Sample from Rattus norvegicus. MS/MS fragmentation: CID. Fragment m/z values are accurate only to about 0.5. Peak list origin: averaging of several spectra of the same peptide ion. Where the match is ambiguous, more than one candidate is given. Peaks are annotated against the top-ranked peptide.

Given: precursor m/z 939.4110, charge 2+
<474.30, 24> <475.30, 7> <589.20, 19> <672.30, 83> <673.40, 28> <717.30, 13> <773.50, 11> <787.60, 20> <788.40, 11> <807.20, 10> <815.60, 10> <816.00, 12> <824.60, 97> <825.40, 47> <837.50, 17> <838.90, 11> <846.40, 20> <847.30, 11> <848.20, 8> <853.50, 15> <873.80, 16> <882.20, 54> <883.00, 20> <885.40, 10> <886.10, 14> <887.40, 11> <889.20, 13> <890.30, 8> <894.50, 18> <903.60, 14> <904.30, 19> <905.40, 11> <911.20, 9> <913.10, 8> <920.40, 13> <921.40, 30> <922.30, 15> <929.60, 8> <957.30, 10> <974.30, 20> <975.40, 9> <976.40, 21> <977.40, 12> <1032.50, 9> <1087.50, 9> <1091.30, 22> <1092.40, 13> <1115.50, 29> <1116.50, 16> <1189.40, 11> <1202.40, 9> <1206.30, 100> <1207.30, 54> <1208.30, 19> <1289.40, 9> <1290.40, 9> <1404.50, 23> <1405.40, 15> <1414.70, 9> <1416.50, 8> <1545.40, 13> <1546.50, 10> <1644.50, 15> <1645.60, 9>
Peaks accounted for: 1206.30: b11 | 824.60: y15++ | 672.30: y6 | 1207.30: b11 M+1 | 882.20: y16++ | 1115.50: y10 | 673.40: y6 M+1 | 1091.30: b10 | 976.40: b9 | 1116.50: y10 M+1 | 1644.50: b15 | 1545.40: b14 | 1092.40: b10 M+1 | 977.40: b9 M+1 | 1189.40: b11-NH3 | 1546.50: b14 M+1 | 885.40: y8-NH3 | 1645.60: b15 M+1 | 1416.50: b13
Candidates:
1. DDWSGSDGRDDPIEVSK, 0.99
Elemental formula: C77H116N22O33
Backbone bonds with an ion: 9 of 16
Residues the ladder does not order: W3-D7, G8-R9, P12-I13, S16-K17